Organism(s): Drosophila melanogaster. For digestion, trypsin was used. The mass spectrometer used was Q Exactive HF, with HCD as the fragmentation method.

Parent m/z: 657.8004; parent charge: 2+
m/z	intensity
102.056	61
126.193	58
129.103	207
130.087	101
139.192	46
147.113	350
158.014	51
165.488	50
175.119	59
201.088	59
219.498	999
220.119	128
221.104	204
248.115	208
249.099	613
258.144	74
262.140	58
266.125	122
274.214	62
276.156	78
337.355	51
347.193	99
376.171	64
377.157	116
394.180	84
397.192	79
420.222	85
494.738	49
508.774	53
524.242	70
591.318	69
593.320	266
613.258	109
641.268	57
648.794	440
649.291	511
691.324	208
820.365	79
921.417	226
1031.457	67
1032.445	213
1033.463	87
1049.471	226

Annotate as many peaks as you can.
249.099 -> b2-NH3, 649.291 -> p-NH3^2, 648.794 -> p-H2O^2, 147.113 -> y1, 1049.471 -> y10, 921.417 -> y9, 1032.445 -> y10-NH3, 248.115 -> b2-H2O, 691.324 -> y7, 129.103 -> y1-H2O, 266.125 -> b2, 377.157 -> b3-NH3, 130.087 -> y1-NH3, 347.193 -> y3, 394.180 -> b3, 820.365 -> y8, 276.156 -> y2, 258.144 -> y2-H2O, 1031.457 -> y10-H2O, 376.171 -> b3-H2O, 102.056 -> imm. E, 201.088 -> int EA

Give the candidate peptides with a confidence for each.
QHQTETGGEAEK - very strong

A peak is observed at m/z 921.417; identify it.
The signal at m/z 921.417 is annotated y9: the last 9 residues (TETGGEAEK), charge 1+.